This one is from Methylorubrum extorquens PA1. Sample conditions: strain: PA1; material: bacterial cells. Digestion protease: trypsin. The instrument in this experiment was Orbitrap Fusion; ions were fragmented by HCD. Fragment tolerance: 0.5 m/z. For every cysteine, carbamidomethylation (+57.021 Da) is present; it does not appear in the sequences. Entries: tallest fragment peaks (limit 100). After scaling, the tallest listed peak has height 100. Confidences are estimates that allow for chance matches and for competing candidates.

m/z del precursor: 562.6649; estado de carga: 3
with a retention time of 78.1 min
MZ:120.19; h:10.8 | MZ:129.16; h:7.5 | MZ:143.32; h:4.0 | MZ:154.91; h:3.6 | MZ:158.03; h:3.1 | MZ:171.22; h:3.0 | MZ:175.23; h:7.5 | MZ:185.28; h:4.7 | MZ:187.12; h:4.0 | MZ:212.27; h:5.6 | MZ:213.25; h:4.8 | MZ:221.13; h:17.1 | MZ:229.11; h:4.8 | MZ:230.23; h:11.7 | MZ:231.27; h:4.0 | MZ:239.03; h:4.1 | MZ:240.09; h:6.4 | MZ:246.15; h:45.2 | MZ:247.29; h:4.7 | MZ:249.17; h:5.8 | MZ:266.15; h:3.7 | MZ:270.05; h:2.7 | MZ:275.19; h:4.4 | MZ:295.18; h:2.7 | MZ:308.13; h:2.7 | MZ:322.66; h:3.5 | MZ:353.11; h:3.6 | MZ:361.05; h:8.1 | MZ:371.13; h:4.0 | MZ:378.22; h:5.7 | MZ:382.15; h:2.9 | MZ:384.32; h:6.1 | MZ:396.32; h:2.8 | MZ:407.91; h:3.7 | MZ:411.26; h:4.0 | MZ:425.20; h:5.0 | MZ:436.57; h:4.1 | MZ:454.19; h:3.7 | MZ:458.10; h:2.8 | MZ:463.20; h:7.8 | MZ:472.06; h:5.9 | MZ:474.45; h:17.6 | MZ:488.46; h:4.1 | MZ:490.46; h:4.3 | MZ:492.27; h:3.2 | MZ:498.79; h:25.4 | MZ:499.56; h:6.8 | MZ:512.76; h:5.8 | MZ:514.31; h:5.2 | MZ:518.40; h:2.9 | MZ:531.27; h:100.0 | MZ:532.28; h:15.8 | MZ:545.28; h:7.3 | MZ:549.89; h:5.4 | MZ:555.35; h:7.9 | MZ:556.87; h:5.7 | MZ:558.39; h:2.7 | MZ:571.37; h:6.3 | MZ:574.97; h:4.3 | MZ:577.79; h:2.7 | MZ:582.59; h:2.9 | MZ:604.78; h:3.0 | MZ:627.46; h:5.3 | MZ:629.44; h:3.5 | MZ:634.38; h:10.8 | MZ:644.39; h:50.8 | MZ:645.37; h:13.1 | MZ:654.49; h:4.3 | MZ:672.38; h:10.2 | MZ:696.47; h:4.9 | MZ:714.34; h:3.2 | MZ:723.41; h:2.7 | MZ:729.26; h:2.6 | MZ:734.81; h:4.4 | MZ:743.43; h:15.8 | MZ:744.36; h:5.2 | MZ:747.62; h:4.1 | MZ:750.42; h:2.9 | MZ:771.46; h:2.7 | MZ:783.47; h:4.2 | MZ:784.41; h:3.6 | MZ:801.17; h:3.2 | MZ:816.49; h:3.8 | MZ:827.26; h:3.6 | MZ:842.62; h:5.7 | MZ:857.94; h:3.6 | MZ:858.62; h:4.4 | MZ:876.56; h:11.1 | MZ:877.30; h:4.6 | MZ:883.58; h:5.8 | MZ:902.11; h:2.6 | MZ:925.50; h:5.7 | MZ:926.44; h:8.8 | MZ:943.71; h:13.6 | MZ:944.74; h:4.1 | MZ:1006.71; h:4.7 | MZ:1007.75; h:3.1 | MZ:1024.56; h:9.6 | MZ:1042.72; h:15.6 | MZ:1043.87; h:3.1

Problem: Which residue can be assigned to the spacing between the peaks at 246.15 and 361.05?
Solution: They sit 114.90 apart, and that matches aspartate (D) (residue mass 115.03).

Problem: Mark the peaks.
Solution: 175.23 [y1 +R], 246.15 [y2 +A], 361.05 [y3 +D], 474.45 [y4 +L], 531.27 [y5 +G], 644.39 [y6 +L], 743.43 [y7 +V], 230.23 [b2 +TK], 571.37 [b5 +LVE], 842.62 [b8 +TLG], 943.71 [b9 +T], 1042.72 [b10 +V], 498.79 [y10-H2O++], 1024.56 [b10-H2O], 672.38 [b6 or y13++], 532.28 [y5 13C], 645.37 [y6 13C], 744.36 [y7 13C], 944.74 [b9 13C], 1043.87 [b10 13C]

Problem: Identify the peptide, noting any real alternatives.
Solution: TKLVETLGTVLGLDAR (firm, 99%)

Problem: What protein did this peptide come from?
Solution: Putative ATPase, MoxR-like protein (TK0001_4549, A0A2N9AUZ1), residues 70 to 85.

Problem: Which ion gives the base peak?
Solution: That's y5 at m/z 531.27, in other words the last 5 residues (GLDAR), charge 1+.